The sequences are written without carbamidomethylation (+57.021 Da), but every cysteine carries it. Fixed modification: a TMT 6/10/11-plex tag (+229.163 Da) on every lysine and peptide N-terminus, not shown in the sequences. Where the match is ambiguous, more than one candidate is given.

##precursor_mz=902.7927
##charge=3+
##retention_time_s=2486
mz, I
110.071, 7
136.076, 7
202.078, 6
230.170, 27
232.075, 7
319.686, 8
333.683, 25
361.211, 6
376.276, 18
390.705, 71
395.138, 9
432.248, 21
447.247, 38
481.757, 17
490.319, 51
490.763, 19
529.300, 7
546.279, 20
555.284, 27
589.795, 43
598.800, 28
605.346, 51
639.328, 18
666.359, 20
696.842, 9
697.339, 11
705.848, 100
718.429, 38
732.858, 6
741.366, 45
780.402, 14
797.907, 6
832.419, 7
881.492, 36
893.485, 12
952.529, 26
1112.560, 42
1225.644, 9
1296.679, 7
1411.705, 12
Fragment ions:
- 376.276: y1
- 490.319: y2
- 605.346: y3
- 718.429: y4
- 881.492: y5
- 952.529: y6
- 1112.560: y7
- 1225.644: y8
- 1296.679: y9
- 1411.705: y10
- 361.211: b1
- 432.248: b2
- 529.300: b3
- 666.359: b4
- 333.683: b4(2+)
- 780.402: b5
- 390.705: b5(2+)
- 893.485: b6
- 447.247: b6(2+)
- 490.763: b7(2+)
- 555.284: b8(2+)
- 598.800: b9(2+)
- 705.848: b11(2+)
- 741.366: b12(2+)
- 797.907: b13(2+)
- 481.757: b7-18(2+)
- 546.279: b8-18(2+)
- 589.795: b9-18(2+)
- 639.328: b10-18(2+)
- 696.842: b11-18(2+)
- 697.339: b11-17(2+)
- 732.858: b12-17(2+)
- 232.075: int. CA
- 395.138: int. CAY
- 110.071: imm H
- 136.076: imm Y
- 230.170: intact tag
Candidate sequences:
- MAPHNLSESVDAICAYIDNK: very high, 99%
PTMs: only the fixed ones; Formula: C111[13C]8H190N28[15N]2O37S2; Precursor mass error: +0.1 ppm; Matched intensity: 98%; Protein match: DNA gyrase subunit A (gyrA, A0AAD0YRM2); Protein positions: 182-201; Precursor neutral mass: 2705.356 Da; Residues the ladder does not order: none

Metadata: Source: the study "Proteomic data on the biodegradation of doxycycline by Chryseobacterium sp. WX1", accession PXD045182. Biological source: Chryseobacterium sp. P567. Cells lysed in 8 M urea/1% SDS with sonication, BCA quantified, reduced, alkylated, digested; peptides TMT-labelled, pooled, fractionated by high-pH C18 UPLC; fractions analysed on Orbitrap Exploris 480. Recorded for this sample: strain: WX1; material: cells; time: 24 h; medium: doxycycline degradation medium. Digest: trypsin. Note that the data were acquired on Orbitrap Exploris 480 with HCD fragmentation.